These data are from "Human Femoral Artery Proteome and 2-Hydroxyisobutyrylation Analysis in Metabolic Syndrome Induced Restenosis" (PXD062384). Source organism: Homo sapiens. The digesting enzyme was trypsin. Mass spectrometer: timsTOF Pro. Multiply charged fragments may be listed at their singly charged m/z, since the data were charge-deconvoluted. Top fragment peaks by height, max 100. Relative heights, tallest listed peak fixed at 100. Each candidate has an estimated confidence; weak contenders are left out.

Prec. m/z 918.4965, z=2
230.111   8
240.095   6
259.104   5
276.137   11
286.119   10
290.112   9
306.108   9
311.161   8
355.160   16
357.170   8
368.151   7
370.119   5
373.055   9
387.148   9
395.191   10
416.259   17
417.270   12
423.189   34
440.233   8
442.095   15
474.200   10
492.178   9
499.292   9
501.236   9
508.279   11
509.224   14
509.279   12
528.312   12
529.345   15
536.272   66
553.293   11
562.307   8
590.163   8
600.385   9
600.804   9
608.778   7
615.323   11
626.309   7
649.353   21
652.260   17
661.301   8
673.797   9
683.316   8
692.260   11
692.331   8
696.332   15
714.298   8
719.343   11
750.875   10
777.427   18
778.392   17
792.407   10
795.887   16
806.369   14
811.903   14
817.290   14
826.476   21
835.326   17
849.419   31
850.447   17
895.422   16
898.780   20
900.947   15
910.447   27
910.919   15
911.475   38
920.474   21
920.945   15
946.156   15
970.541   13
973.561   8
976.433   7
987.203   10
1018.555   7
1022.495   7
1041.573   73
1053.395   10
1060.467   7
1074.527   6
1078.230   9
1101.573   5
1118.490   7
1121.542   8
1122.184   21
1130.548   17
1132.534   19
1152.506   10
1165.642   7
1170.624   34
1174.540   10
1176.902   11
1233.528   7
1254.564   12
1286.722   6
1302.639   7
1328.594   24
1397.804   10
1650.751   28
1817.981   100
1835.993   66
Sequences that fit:
1. QPDVILEASGPEAIQIR	99%
Mods: none | Formula: C80H134N22O27 | Mass error: -0.2 ppm | Bond coverage: 8 of 16 | Order not fixed by the main ion series: Q1-I5, S9-G10, P11-E12, Q15-R17
Ions assigned:
y3	416.259
y4	529.345
y5	600.385
y7	826.476
y9	970.541
y10	1041.573
y11	1170.624
b5	553.293
b4-17	423.189
b5-17	536.272
b6-17	649.353
b7-18	777.427
b7-17	778.392
b8-17	849.419
parent	1835.993
internal-GPEA	355.160